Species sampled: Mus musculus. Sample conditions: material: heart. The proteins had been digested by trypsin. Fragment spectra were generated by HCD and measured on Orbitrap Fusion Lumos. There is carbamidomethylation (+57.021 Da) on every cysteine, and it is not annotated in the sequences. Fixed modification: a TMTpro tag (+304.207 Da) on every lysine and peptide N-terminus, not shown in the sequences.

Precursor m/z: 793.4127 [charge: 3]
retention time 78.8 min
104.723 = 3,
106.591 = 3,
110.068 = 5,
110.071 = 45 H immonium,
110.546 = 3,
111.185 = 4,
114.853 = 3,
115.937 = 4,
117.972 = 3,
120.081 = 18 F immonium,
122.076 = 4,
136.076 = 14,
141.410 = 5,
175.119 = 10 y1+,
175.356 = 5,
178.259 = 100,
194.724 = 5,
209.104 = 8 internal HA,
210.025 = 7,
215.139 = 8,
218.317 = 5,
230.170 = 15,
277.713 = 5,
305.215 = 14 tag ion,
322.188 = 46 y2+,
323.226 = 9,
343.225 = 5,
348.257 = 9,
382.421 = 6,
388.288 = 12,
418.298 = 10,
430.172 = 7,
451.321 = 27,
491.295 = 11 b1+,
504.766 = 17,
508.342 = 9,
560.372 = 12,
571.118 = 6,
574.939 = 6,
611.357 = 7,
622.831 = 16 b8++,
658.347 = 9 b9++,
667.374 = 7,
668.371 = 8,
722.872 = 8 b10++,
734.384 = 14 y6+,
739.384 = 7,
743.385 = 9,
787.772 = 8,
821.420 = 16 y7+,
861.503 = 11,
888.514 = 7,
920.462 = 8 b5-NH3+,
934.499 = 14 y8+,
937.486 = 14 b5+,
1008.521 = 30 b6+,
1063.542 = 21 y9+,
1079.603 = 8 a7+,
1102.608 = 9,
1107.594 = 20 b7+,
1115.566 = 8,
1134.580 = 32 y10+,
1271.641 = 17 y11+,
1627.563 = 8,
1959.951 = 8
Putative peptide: WFNGQAVHAELSPVTDFR
How sure: 0.99
Calculated mass: 2377.2140 Da; Matched intensity: 47%; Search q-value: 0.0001; From protein: Splicing factor U2AF 26 kDa subunit (U2af1l4, Q8BGJ9); Protein's organism: Mus musculus; Precursor neutral mass: 2377.216 Da; Order taken from the database: F2-Q5, P13-D16